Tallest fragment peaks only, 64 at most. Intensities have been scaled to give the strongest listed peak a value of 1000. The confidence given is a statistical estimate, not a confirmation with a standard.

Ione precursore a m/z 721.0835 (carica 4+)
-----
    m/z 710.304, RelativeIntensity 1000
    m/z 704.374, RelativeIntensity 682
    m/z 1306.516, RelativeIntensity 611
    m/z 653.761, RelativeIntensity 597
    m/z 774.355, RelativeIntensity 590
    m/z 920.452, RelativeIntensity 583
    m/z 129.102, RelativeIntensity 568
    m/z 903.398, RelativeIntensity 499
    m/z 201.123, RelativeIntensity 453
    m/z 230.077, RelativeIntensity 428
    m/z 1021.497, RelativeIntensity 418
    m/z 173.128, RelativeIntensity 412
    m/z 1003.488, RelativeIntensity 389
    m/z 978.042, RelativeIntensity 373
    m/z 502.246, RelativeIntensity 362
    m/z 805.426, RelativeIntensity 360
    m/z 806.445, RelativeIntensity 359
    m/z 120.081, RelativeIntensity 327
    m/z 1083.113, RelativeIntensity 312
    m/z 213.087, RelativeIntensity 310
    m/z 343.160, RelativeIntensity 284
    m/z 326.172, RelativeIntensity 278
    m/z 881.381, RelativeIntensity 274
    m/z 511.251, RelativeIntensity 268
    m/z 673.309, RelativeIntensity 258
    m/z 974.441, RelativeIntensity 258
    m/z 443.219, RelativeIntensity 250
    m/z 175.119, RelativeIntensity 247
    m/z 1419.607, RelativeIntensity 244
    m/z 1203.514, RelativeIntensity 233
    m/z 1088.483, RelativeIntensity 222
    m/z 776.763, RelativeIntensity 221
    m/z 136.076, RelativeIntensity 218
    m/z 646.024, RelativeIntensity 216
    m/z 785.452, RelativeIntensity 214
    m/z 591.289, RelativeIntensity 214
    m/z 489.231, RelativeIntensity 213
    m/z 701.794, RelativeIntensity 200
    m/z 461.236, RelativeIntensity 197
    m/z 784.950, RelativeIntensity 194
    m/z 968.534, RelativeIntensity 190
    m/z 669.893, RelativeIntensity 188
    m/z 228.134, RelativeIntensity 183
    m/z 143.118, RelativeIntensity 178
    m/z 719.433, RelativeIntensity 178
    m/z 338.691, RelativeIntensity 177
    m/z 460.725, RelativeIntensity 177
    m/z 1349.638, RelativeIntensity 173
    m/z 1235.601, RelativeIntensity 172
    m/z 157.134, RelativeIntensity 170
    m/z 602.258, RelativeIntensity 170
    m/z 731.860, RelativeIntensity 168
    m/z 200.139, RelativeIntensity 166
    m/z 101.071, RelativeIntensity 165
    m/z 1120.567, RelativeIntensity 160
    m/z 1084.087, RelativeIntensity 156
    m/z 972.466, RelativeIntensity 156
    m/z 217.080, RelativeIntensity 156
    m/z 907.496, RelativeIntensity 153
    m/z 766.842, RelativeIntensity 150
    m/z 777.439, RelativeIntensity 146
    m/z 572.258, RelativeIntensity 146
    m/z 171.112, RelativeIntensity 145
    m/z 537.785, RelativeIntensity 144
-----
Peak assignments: Imm-F 120.08 | TV-CO internal 173.13 | y1 175.12 | NI-CO internal 200.14 | TV internal 201.12 | TD internal 217.08 | NI internal 228.13 | DN internal 230.08 | DNI internal 343.16 | y3 443.22 | b8²⁺ 460.73 | b9-H2O²⁺ 502.25 | b9²⁺ 511.25 | y4 572.26 | b5 591.29 | y10²⁺ 602.26 | y11²⁺ 653.76 | y5 673.31 | y12-NH3²⁺ 701.79 | b6 704.37 | y12²⁺ 710.30 | b13²⁺ 731.86 | y13²⁺ 766.84 | y6 774.36 | b7 805.43 | y15²⁺ 881.38 | y7 903.40 | b8 920.45 | y8 974.44 | b9-H2O 1003.49 | b9 1021.50 | y9 1088.48 | b10 1120.57 | y10 1203.51 | b11 1235.60 | y11 1306.52 | b12 1349.64 | y12 1419.61
Ranking:
* TARDFLTDTVDNIICDNAETTEHMR (almost certain)
Chemical formula: C118H189N35O45S2
Precursor mass error: +1.1 ppm
Intensity explained: 68%
Cleavages seen: 19 of 24
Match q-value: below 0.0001
Order taken from the database: T1-F5, H23-M24

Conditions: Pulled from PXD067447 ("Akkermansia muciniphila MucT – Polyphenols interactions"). Species sampled: Akkermansia muciniphila ATCC BAA-835. The sample: strain: MucT (ATCC BAA-835); material: cells; medium: basal medium; treatment: vehicle control; time: 21 h. The proteins had been digested by trypsin. MS2 spectra: HCD, acquired on Orbitrap Exploris 480.